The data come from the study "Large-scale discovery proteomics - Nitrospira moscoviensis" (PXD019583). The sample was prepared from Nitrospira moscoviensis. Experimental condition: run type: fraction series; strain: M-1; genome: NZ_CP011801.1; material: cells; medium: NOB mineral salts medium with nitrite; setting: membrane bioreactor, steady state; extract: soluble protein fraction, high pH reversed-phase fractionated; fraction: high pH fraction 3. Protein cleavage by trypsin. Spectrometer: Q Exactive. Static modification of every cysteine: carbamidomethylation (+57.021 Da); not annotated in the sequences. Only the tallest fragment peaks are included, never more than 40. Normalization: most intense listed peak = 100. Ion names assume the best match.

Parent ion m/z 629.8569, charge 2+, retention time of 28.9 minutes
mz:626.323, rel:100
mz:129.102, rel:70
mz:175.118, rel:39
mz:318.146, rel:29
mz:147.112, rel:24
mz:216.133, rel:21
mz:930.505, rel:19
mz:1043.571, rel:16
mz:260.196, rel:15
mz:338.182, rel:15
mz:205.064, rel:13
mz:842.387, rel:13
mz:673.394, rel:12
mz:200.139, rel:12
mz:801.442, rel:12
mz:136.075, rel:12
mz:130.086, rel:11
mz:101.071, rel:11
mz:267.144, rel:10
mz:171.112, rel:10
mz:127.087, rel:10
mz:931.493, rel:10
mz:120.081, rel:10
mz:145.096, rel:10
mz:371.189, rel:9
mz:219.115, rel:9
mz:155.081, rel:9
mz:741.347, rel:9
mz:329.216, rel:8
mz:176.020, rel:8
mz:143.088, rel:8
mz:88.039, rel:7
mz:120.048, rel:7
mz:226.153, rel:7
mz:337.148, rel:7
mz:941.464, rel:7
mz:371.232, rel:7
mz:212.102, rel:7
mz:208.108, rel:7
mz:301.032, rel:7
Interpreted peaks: {"y(1)": 175.118, "b(2)": 216.133, "y(9)": 1043.571, "y(6)": 673.394, "Imm-Q": 101.071, "int. LEQ": 371.189, "b(3)": 329.216}
ID: SKLEQANISLR, 99%
Intensity explained: 19%
Protein: histidine kinase (NITMOv2_1112, A0A0K2G9B4)
Position in protein: 409-419
Measured neutral mass: 1257.699 Da